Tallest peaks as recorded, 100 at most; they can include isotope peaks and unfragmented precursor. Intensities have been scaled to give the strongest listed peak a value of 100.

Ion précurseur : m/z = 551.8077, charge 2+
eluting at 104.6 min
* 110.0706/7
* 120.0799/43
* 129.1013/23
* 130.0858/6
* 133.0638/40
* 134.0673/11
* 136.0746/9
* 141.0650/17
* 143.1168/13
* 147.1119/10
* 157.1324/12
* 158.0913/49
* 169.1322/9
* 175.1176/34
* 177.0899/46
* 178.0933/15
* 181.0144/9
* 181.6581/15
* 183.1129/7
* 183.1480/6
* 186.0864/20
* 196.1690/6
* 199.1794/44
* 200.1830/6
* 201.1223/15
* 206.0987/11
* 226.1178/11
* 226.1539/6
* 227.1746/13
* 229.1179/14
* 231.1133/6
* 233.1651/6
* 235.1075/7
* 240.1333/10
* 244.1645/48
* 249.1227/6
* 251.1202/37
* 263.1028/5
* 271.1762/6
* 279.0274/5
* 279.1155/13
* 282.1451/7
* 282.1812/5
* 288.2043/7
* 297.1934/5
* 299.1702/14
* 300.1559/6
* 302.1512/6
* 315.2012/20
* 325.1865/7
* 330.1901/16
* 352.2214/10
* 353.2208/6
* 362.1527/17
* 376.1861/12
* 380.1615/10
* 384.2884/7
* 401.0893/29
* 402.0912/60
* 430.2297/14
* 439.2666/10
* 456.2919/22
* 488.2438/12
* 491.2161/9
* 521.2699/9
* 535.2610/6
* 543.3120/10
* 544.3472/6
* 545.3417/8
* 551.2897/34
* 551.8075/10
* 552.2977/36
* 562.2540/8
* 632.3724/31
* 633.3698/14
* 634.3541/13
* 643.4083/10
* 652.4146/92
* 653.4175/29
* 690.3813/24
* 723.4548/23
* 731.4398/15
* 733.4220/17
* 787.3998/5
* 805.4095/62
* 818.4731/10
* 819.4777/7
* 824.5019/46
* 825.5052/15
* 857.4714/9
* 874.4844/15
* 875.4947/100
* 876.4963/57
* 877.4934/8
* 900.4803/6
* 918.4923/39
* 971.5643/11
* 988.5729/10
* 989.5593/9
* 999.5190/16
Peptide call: MFTAPVPALR
Confidence: 99%
Alternatives: none found
Chemical formula: C51H83N13O12S
Calculated mass: 1101.6005 Da
Precursor error: +0.3 ppm
Protein's organism: Mycobacterium tuberculosis
Stretches of unproven order: P5-V6, P7-A8
Assigned peaks: y6 at 652.4146 | y1-NH3 at 158.0913 | y8 at 824.5019 | immonium F at 120.0799 | a2 at 251.1202 | y1 at 175.1176 | y6+i at 653.4175 | y7 at 723.4548 | y4 at 456.2919 | b3-H2O at 362.1527 | y8+i at 825.5052 | b2 at 279.1155 | y9 at 971.5643 | b3 at 380.1615 | y4-NH3 at 439.2666 | prec²⁺ at 551.8075 | y2 at 288.2043 | y2-NH3 at 271.1762 | internal-PAL at 282.1812
Probable second peptide in the scan: NALDFLDAPK, 2+, precursor 552.29. Ions: y1 at 147.1119 | b2 at 186.0864 | y2 at 244.1645 | b3 at 299.1702 | y3 at 315.2012 | y4 at 430.2297 | y5 at 543.3120 | y6 at 690.3813 | y7 at 805.4095 | y8 at 918.4923

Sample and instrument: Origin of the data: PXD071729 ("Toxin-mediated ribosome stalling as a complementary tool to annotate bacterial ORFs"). Derived from Mycobacterium tuberculosis H37Rv. Enzymatic digestion was performed using trypsin. The data come from Orbitrap Eclipse.